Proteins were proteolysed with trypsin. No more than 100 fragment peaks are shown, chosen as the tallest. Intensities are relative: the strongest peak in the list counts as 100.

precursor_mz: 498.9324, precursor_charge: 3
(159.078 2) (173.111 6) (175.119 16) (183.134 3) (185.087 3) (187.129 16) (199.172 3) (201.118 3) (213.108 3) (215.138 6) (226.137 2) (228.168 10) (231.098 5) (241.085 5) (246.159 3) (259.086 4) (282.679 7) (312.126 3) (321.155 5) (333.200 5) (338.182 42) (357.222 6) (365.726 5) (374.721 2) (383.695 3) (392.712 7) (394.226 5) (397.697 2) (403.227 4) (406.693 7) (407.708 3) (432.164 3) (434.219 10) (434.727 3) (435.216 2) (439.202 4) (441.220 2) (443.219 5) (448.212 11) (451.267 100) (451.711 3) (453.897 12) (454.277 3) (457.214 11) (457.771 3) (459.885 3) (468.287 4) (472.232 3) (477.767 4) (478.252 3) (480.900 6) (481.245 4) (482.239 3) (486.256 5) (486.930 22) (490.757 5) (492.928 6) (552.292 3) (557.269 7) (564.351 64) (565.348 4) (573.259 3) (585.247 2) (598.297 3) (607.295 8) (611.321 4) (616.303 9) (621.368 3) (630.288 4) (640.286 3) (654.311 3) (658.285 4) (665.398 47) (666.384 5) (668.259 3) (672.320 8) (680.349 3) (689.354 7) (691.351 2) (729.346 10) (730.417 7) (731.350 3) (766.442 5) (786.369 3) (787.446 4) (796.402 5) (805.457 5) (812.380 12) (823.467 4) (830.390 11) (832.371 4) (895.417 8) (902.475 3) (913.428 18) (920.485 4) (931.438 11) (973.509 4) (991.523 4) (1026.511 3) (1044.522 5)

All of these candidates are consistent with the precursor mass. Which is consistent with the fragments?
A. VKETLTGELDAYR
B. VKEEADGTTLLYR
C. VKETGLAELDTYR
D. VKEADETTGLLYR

(B)

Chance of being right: 99%
Matched peaks:
y1 175.119
y2 338.182
y3 451.267
y3^2 226.137
y4 564.351
y4^2 282.679
y5 665.398
y5^2 333.200
y6 766.442
y7 823.467
b2 228.168
b4 486.256
b6 672.320
b7 729.346
b8 830.390
b9 931.438
b10 1044.522
y2-NH3 321.155
y6-H2O^2 374.721
y7-H2O 805.457
y8-H2O 920.485
y9-H2O 991.523
y12-H2O^2 689.354
b6-H2O 654.311
b8-H2O 812.380
b8-H2O^2 406.693
b9-H2O 913.428
b9-H2O^2 457.214
b10-H2O 1026.511
parent-H2O^3 492.928
GT internal 159.078
TL internal 215.138